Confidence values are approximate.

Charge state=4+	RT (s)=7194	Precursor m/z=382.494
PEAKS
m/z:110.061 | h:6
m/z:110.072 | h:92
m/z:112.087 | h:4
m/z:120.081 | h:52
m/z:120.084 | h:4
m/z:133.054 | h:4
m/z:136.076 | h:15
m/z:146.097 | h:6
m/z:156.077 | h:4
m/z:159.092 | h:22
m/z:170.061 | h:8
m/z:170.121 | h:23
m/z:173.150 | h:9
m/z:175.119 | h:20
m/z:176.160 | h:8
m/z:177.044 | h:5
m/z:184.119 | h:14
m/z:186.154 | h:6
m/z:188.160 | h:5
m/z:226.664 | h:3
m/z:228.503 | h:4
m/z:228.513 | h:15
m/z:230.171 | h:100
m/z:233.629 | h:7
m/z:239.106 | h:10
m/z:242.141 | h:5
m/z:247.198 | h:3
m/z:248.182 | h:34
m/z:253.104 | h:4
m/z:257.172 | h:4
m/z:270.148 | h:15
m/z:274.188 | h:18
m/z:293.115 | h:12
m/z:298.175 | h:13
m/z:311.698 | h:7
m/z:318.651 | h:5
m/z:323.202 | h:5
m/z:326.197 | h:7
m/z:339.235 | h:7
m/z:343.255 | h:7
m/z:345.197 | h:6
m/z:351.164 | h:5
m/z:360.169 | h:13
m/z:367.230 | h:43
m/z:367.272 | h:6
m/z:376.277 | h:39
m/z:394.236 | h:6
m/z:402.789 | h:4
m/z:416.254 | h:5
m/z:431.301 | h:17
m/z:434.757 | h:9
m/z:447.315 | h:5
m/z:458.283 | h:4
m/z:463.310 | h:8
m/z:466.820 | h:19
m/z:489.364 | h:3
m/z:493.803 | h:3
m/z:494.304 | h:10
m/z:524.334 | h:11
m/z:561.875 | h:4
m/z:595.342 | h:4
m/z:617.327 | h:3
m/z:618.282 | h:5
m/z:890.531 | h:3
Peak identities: 376.28 (y1), 367.27 (y2++), 402.79 (y3++), 431.30 (y4++), 466.82 (y5++), 524.33 (y6++), 367.23 (b1), 184.12 (b1++), 595.34 (b3), 298.18 (b3++), 339.24 (a1), 110.07 (imm. H), 230.17 (intact tag)
Likeliest peptide: [+229.1629]-HIDAGAK[+229.1629]K[+229.1629]
Match confidence: firm
Alternatives: none close
PTMs: a TMT 6/10/11-plex tag on the N-terminus, a TMT 6/10/11-plex tag on K7 and a TMT 6/10/11-plex tag on K8 | Formula: C60[13C]12H122N15[15N]3O17 | Cleavages seen: 7 of 7 | Observed mass: 1525.947 Da

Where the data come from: The material is from Saccharomyces cerevisiae. Conditions of this sample: strain: BY4743 (diploid); material: isolated nuclei. Peptides were produced with trypsin as the protease. Instrument for these spectra: Q Exactive.